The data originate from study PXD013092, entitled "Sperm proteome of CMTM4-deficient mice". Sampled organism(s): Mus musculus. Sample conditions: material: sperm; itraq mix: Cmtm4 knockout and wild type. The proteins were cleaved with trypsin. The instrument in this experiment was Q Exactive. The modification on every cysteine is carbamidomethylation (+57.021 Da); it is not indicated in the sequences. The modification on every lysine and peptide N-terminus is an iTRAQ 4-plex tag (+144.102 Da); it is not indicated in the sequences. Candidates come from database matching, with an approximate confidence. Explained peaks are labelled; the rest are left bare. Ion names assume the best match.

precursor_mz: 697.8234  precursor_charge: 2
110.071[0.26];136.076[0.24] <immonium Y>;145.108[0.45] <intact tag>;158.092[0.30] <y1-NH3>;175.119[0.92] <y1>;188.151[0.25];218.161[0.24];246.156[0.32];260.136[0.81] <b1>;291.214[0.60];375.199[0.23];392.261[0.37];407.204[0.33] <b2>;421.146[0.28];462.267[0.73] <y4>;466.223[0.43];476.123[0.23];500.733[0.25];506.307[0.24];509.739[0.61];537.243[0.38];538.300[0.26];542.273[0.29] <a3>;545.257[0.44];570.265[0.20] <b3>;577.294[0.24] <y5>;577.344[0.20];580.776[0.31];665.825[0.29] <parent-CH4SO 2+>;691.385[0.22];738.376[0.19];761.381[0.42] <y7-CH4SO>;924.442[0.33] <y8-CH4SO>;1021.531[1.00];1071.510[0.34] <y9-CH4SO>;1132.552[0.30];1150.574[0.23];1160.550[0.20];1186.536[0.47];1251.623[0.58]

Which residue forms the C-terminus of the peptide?
That is arginine (R).

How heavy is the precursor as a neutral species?
Take the m/z, subtract 1.00728, multiply what remains by 2, and you get 1393.632 Da.

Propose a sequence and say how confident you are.
DFYM[+15.9949]TDSISR (prob. 0.99)